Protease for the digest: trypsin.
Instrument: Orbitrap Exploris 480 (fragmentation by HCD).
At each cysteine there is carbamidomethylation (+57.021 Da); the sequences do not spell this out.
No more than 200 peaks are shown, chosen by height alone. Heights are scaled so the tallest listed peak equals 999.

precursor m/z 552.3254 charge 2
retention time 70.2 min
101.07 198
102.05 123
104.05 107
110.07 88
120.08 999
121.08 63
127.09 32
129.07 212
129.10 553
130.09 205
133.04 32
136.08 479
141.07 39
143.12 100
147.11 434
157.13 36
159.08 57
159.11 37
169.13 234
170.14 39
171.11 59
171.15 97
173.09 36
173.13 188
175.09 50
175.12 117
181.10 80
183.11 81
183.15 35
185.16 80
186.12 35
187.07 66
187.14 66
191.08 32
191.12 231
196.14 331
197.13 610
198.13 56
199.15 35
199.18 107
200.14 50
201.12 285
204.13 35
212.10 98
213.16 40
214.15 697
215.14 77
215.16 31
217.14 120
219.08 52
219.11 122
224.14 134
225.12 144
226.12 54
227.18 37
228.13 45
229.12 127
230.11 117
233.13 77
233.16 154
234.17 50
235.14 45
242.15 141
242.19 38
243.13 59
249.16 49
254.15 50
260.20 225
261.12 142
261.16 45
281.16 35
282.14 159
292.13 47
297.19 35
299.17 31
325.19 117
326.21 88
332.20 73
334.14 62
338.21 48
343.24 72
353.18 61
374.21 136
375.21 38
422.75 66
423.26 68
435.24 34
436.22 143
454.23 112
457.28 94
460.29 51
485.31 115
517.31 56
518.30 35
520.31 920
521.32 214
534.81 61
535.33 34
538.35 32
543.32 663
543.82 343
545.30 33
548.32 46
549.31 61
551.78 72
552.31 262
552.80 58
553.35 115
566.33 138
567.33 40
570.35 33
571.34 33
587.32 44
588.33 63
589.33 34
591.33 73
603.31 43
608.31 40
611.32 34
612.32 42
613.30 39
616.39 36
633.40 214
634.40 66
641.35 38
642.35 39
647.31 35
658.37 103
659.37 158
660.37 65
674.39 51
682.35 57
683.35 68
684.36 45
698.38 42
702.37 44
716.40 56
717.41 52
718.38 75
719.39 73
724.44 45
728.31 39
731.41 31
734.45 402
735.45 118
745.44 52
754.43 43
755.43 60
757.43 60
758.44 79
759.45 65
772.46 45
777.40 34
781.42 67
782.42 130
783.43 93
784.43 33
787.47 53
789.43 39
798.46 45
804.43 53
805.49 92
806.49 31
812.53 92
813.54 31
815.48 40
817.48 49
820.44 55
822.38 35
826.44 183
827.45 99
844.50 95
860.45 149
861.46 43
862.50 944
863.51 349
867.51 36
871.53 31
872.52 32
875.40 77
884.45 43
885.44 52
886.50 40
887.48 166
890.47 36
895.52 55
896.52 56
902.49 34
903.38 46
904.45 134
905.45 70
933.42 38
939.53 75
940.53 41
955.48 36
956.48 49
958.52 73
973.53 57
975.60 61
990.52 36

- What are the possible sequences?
  QIGATLPYLK (99%)

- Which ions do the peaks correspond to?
  147.11 [y1+] | 260.20 [y2+] | 423.26 [y3+] | 520.31 [y4+] | 633.40 [y5+] | 734.45 [y6+] | 805.49 [y7+] | 862.50 [y8+] | 975.60 [y9+] | 242.15 [b2+] | 299.17 [b3+] | 129.10 [y1-H2O+] | 130.09 [y1-NH3+] | 242.19 [y2-H2O+] | 787.47 [y7-H2O+] | 844.50 [y8-H2O+] | 422.75 [y8-H2O++] | 224.14 [b2-H2O+] | 225.12 [b2-NH3+] | 281.16 [b3-H2O+] | 282.14 [b3-NH3+] | 353.18 [b4-NH3+] | 454.23 [b5-NH3+] | 566.33 [b6-H2O+] | 826.44 [b8-H2O+] | 939.53 [b9-H2O+] | 101.07 [a1+] | 214.15 [a2+] | 543.32 [prec-H2O++] | 129.07 [int. GA] | 143.12 [int. IG-CO] | 171.11 [int. IG] | 173.09 [int. AT] | 187.14 [int. TL-CO] | 197.13 [int. TL-H2O] | 212.10 [int. GAT-H2O] | 215.14 [int. TL] | 230.11 [int. GAT] | 233.13 [int. PY-CO] | 261.12 [int. PY] | 374.21 [int. LPY] | 136.08 [immonium Y] | 198.13 [int. TL-H2O iso1] | 375.21 [int. LPY iso1] | 521.32 [y4+ iso1] | 543.82 [prec-H2O++ iso1] | 567.33 [b6-H2O+ iso1] | 634.40 [y5+ iso1] | 735.45 [y6+ iso1] | 806.49 [y7+ iso1] | 827.45 [b8-H2O+ iso1] | 863.51 [y8+ iso1] | 940.53 [b9-H2O+ iso1]
Apparently also in the isolation window: RPELDAVIVANNIAR, charge 3, m/z 550.98; its peaks: 175.12 [y1+] | 587.32 [y5+] | 611.32 [b5+] | 658.37 [y6+] | 682.35 [b6+] | 757.43 [y7+] | 781.42 [b7+]